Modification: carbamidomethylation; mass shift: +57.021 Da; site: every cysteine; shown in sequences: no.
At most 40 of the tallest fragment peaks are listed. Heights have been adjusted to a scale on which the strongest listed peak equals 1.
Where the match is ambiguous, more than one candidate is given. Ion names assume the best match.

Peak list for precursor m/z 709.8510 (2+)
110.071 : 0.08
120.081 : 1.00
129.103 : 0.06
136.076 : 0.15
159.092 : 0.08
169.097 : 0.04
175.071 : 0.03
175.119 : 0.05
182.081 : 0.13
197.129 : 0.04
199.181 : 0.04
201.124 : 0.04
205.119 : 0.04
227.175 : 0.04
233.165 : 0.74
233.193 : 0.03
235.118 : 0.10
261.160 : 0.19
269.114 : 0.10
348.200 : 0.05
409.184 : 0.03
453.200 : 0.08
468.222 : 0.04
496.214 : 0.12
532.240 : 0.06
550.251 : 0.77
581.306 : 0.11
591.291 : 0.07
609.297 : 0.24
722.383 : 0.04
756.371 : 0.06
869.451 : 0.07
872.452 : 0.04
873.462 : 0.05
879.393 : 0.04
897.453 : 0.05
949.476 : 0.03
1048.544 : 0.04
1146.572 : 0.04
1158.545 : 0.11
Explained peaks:
y1: 182.081
y2: 269.114
y4: 453.200
y5: 550.251
y8: 897.453
y11: 1158.545
b2: 261.160
b7: 756.371
b8: 869.451
y5-H2O: 532.240
a2: 233.165
internal SS: 175.071
internal LS: 201.124
internal PH: 235.118
internal SSPH: 409.184
immonium H: 110.071
immonium F: 120.081
immonium Y: 136.076
Peptide call: FLSSSPHLPPSSY (firm, 99%)
Mods: none
Molecular formula: C66H95N15O20
Theoretical neutral mass: 1417.6878 Da
Matched intensity: 74%
Cleavages seen: 7 of 12
Protein match: Tripeptidyl-peptidase 1 (TPP1, O14773)
Protein's organism: Homo sapiens
Peptide ends: one end was not made by the enzyme

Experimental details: This one is from Homo sapiens. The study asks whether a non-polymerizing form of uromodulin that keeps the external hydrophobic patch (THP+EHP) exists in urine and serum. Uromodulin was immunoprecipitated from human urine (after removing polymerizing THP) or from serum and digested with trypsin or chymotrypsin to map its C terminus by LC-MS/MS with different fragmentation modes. Sample conditions: material: urine; method: Orbitrap Exploris 480, FAIMS 3 compensation voltages, 180 min gradient. For digestion, trypsin was used. Precursors were fragmented using HCD.